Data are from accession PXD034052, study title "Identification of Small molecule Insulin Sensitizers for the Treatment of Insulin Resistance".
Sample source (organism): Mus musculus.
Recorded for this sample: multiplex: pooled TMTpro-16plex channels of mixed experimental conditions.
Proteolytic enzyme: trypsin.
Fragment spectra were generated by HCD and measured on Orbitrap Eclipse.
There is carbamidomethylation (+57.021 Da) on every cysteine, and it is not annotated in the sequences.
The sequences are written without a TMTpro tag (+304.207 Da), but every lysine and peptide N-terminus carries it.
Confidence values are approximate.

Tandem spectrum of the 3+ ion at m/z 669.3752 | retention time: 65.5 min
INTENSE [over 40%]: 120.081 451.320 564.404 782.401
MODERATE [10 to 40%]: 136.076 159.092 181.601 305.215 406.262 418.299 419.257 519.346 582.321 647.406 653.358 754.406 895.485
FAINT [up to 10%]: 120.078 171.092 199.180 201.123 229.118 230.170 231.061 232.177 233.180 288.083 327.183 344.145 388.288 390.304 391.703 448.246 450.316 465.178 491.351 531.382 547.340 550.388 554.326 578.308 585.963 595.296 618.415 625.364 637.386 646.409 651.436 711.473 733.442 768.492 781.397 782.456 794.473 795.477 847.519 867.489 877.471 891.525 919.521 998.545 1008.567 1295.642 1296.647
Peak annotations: [(451.32, "y1"), (564.40, "y2"), (711.47, "y3"), (768.49, "y4"), (998.55, "y6"), (419.26, "b1"), (582.32, "b2"), (653.36, "b3"), (782.40, "b4"), (895.49, "b5"), (1008.57, "b6"), (1295.64, "b9"), (877.47, "b5-H2O"), (554.33, "a2"), (625.36, "a3"), (754.41, "a4"), (867.49, "a5"), (201.12, "int. LD-CO"), (229.12, "int. LD"), (231.06, "int. DD"), (288.08, "int. DDG"), (344.15, "int. LDD"), (120.08, "Imm-F"), (136.08, "Imm-Y"), (305.22, "whole tag"), (1296.65, "b9 M+1")]
Match: NYAELLDDGFLK [firm]
Formula: C80[13C]14H146N16[15N]4O27 | Calculated mass: 2005.1017 Da | Mass error: +1.0 ppm | Cleavages seen: 10 of 11 | Organism: Mus musculus | Precursor neutral mass: 2005.104 Da | Peptide ends: one end was not made by the enzyme | Order not fixed by the main ion series: none